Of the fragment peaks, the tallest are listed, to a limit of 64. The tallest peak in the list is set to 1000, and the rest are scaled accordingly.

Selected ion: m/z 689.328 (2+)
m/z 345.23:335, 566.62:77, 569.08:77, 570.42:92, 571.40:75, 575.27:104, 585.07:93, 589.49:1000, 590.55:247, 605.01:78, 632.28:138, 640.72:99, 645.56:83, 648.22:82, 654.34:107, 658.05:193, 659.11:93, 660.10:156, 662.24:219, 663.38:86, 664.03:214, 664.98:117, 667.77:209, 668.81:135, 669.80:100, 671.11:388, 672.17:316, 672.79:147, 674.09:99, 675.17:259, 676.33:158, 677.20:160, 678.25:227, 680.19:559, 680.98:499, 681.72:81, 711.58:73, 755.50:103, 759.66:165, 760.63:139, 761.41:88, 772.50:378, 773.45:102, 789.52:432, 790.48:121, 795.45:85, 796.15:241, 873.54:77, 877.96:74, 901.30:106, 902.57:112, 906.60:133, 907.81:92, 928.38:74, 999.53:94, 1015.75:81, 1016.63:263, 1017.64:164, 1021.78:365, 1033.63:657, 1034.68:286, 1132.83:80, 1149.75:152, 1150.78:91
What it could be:
#1 NNQDM(ox)GLPFPTK, near certain, 99%
Mods: oxidation on M5; Intensity explained: 47%; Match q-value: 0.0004; Residues whose order the peaks leave open: G6-L7, P8-F9, P10-K12
Peak labels:
y3: 345.23
y5: 589.49
y7: 759.66
y8: 906.60
y9: 1021.78
y10: 1149.75
b7: 789.52
b9: 1033.63
y10-NH3: 1132.83
y10-H2O²⁺: 566.62
b7-NH3: 772.50
b9-NH3: 1016.63
prec-H2O²⁺: 680.19
y5+i: 590.55
b7-NH3+i: 773.45
b7+i: 790.48
b9-NH3+i: 1017.64
b9+i: 1034.68
y10+i: 1150.78

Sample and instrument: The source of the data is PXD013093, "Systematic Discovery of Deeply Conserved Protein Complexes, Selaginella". Source organism: Selaginella moellendorffii. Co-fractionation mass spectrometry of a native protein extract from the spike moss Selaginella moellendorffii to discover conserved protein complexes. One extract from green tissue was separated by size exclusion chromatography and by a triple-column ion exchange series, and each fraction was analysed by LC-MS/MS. Sample conditions: run type: fraction series; material: green tissue; extract: native protein extract, size exclusion chromatography; fraction: SEC fraction 30. Cleavage enzyme: trypsin. The measurements were made on Orbitrap Fusion Lumos. Low-resolution MS/MS; allow 0.5 m/z on fragment masses.